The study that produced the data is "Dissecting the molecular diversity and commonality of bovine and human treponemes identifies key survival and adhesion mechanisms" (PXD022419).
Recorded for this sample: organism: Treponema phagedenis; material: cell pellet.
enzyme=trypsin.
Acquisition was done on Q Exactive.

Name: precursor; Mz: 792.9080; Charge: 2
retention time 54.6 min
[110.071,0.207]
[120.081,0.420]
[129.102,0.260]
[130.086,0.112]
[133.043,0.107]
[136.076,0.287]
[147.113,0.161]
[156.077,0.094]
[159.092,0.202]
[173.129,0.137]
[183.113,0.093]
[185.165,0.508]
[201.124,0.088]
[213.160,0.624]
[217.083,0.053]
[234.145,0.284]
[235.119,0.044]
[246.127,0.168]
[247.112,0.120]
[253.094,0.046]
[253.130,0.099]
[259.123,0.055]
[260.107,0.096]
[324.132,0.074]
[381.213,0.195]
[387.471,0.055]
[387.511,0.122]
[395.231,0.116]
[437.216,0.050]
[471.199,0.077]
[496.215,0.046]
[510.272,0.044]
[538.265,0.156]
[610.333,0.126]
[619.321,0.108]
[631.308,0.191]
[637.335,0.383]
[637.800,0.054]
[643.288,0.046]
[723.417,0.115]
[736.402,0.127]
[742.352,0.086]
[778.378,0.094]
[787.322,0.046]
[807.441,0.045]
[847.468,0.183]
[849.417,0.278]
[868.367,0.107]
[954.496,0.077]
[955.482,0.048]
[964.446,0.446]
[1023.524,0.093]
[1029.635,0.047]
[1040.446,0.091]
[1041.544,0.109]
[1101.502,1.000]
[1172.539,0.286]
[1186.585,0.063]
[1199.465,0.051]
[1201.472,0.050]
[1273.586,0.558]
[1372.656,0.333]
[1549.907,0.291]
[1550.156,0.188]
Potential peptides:
1) VLVTAHDAFSYFSK	high, 99%
PTMs: none
Matched intensity: 67%
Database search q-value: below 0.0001
Observed mass: 1583.801 Da
Identified fragments:
[110.071,0.207] imm. H
[120.081,0.420] imm. F
[129.102,0.260] y1-H2O
[130.086,0.112] y1-NH3
[133.043,0.107] none
[136.076,0.287] imm. Y
[147.113,0.161] y1
[156.077,0.094] none
[159.092,0.202] none
[173.129,0.137] VT-CO internal
[183.113,0.093] VT-H2O internal
[185.165,0.508] a2
[201.124,0.088] VT internal
[213.160,0.624] b2
[217.083,0.053] none
[234.145,0.284] y2
[235.119,0.044] none
[246.127,0.168] none
[247.112,0.120] none
[253.094,0.046] HD internal
[253.130,0.099] none
[259.123,0.055] none
[260.107,0.096] none
[324.132,0.074] AHD internal
[381.213,0.195] y3
[387.471,0.055] none
[387.511,0.122] none
[395.231,0.116] none
[437.216,0.050] none
[471.199,0.077] HDAF internal
[496.215,0.046] none
[510.272,0.044] none
[538.265,0.156] none
[610.333,0.126] none
[619.321,0.108] none
[631.308,0.191] y5
[637.335,0.383] none
[637.800,0.054] none
[643.288,0.046] none
[723.417,0.115] none
[736.402,0.127] b7
[742.352,0.086] none
[778.378,0.094] y6
[787.322,0.046] none
[807.441,0.045] b8
[847.468,0.183] none
[849.417,0.278] y7
[868.367,0.107] none
[954.496,0.077] b9
[955.482,0.048] none
[964.446,0.446] y8
[1023.524,0.093] b10-H2O
[1029.635,0.047] none
[1040.446,0.091] none
[1041.544,0.109] b10
[1101.502,1.000] y9
[1172.539,0.286] y10
[1186.585,0.063] b11-H2O
[1199.465,0.051] none
[1201.472,0.050] none
[1273.586,0.558] y11
[1372.656,0.333] y12
[1549.907,0.291] none
[1550.156,0.188] none